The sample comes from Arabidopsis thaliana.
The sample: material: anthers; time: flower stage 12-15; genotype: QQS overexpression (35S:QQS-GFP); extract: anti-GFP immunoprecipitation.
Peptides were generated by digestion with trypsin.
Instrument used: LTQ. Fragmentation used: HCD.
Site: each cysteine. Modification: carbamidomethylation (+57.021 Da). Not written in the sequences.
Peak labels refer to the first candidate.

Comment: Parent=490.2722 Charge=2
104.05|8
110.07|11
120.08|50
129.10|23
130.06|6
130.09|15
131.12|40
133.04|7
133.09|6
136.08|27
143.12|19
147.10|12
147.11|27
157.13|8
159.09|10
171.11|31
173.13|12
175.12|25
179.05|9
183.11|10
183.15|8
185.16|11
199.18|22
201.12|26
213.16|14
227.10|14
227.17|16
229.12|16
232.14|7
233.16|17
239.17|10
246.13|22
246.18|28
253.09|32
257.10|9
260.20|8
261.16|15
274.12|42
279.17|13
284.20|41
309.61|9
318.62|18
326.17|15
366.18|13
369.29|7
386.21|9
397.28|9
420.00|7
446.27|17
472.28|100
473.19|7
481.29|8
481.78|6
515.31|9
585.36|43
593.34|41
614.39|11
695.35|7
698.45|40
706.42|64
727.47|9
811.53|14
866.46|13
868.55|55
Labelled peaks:
175.12  y1 +R
232.14  y2 +G
446.27  y4 +TL
593.34  y5 +F
706.42  y6 +L
866.46  y7 +C
274.12  b2 +LC
246.13  a2
120.08  immonium F
133.04  immonium C(cam)
Top hit: LCLFTLGR
Match confidence: 99%
Calculated monoisotopic mass: 978.5321 Da | Matched intensity: 23% | Bond coverage: 6 of 7 | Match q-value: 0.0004 | Precursor neutral mass: 978.530 Da | Peptide ends: one end was not made by the enzyme